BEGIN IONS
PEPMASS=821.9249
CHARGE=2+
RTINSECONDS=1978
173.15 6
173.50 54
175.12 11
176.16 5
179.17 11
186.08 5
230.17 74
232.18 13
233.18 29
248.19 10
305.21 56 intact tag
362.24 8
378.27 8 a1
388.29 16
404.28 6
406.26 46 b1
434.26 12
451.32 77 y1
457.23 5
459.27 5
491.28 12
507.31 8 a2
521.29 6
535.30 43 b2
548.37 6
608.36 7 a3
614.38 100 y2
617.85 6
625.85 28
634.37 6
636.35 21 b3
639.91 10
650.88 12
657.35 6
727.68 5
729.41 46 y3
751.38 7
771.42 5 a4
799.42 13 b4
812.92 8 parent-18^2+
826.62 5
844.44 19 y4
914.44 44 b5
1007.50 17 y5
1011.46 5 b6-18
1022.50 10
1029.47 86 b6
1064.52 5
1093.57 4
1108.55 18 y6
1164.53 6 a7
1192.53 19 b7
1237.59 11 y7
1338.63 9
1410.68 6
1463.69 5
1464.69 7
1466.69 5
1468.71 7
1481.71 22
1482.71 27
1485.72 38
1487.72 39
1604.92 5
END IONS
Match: [+304.2071]-TETYDDYK[+304.2071]
Confidence in the match: high, 99%
Other contenders: none found
Monoisotopic mass: 1641.8383 Da | Precursor mass error: -1.9 ppm | Explained intensity: 54% | Protein's organism: Rattus norvegicus | Observed mass: 1641.835 Da | Order not fixed by the main ion series: none

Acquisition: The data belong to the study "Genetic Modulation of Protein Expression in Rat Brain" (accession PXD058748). The sample under study is from Rattus norvegicus. The sample: material: whole brain. The protease here was trypsin. Spectra were recorded on Orbitrap Fusion using HCD fragmentation.